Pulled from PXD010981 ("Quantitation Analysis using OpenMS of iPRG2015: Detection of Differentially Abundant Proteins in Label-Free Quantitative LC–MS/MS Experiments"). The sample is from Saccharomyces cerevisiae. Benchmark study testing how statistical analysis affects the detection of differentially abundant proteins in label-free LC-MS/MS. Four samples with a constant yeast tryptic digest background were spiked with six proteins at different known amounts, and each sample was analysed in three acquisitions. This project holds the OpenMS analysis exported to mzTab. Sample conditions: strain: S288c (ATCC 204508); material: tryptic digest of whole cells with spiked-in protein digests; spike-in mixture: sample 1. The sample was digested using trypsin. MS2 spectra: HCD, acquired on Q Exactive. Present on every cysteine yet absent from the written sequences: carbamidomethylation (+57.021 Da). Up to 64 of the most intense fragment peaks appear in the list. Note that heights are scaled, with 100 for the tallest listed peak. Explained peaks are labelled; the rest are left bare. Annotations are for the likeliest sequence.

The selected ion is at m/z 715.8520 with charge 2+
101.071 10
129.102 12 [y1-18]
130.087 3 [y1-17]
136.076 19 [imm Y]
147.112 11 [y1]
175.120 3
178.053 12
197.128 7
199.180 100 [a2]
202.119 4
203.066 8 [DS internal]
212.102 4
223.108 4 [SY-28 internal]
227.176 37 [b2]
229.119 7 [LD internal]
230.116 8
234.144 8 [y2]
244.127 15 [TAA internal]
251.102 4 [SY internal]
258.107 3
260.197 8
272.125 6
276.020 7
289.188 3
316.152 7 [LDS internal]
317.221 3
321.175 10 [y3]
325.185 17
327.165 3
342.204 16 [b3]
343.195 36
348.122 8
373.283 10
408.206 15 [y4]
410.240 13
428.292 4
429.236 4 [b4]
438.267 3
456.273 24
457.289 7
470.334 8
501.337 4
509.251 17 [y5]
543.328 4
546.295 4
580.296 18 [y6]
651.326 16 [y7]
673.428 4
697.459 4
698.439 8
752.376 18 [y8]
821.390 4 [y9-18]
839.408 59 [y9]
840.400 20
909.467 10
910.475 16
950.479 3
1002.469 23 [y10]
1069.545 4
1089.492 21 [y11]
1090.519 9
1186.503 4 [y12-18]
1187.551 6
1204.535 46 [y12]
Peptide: LLDSYSTAATSSSK
Match confidence: 0.99
Other contenders: -
Chemical formula: C60H99N15O25
Precursor mass error: -2.9 ppm
Backbone bonds with an ion: 12 of 13
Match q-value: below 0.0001
Source protein: Pre-mRNA polyadenylation factor FIP1 (FIP1, P45976)
Stretches of unproven order: none